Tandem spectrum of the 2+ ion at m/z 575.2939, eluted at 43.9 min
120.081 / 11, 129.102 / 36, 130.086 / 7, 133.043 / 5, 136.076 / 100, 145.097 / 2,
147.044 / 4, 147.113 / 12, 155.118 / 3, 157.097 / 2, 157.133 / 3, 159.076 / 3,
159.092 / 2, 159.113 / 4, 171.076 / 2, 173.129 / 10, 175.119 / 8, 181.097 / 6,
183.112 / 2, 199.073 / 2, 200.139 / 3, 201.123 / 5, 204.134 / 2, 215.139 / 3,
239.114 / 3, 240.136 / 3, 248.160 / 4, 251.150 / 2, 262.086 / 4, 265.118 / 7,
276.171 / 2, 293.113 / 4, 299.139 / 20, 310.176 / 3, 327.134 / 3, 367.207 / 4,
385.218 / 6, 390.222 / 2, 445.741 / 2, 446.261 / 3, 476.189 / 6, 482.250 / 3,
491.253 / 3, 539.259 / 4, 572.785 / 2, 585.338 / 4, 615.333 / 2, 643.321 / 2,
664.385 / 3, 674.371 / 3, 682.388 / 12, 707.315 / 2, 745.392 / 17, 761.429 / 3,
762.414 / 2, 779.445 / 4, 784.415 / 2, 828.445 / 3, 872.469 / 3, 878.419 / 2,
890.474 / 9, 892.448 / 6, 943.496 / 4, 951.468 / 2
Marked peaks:
mz,ion
147.11,y1 +K
446.26,y4 +DAL
674.37,y6 +DI
892.45,y8 +M[Oxidation]A
159.08,b2 +AS
129.10,y1-H2O
130.09,y1-NH3
828.45,y8-CH4SO
240.14,b3-H2O
Top candidate: ASVM[Oxidation]ADIDALK, probability 0.90
PTMs: oxidation on M4
Formula: C48H84N12O18S
Calculated mass: 1148.5747 Da
Explained intensity: 18%
Cleavages seen: 5 of 10
From protein: Apolipoprotein A-I (LOC127362115, A0A8P4GDQ8)
Measured neutral mass: 1148.573 Da
Residues whose order the peaks leave open: A1-S2, M4-A5, D6-I7, D8-L10

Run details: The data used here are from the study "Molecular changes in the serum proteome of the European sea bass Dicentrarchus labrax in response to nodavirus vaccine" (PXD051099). Sampled organism(s): Dicentrarchus labrax. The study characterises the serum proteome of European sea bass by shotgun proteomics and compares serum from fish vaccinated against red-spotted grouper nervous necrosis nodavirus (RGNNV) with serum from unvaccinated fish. Sample details: material: blood serum. The protease here was trypsin. The instrument was Orbitrap Exploris 480.